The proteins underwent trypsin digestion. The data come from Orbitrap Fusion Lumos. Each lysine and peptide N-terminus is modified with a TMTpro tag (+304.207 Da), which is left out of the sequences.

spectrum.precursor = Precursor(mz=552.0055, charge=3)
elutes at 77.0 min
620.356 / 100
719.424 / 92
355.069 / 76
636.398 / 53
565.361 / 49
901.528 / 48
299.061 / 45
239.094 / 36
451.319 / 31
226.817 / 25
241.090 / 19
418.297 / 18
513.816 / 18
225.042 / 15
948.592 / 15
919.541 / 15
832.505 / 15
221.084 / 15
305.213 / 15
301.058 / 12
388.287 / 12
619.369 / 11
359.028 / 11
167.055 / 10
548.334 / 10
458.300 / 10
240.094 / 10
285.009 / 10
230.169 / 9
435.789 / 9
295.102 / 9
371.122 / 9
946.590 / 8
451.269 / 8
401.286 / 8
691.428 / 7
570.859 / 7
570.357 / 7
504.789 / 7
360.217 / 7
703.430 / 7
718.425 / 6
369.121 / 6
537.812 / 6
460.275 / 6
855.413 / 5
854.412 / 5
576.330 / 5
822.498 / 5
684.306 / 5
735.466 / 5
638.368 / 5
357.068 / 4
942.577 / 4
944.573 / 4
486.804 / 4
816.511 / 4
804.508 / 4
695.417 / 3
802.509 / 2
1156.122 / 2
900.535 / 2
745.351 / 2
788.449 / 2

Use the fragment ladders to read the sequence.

Precursor (3+) at m/z 552.0055: neutral mass 1652.995 Da.

We read the y series from the C-terminus, starting from water plus a proton (19.018):
y1 451.319: +432.301 = K(+304.21)
y2 565.361: +114.042 = N
y3 636.398: +71.037 = A
y4 735.466: +99.068 = V
y5 822.498: +87.032 = S
Remainder from the last y ion to MH+: 831.50 = a gap, not read here

Reading from the N-terminal end, the b series starts at a proton (1.007):
b1 418.297: +417.290 = L/I with the terminal +304.21
b3 620.356: +202.059 = perhaps A + M, or C + V, or D + S (order unknown)
b4 719.424: +99.068 = V
b5 832.505: +113.081 = L/I
b6 919.541: +87.036 = S

Result: L<202.059>VLSVANK, incomplete where a mass is shown. Any L could be I.

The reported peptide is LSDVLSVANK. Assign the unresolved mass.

202.059: SD, 202.059 by calculation
Whole peptide: calculated 1652.996 Da, measured 1652.995.

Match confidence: near certain
Fragment annotation: 305.213: whole tag | 418.297: b1 | 451.319: y1 | 548.334: y2-NH3 | 565.361: y2 | 619.369: y3-NH3 | 620.356: b3 | 636.398: y3 | 691.428: a4 | 719.424: b4 | 735.466: y4 | 804.508: a5 | 822.498: y5 | 832.505: b5 | 901.528: b6-H2O | 919.541: b6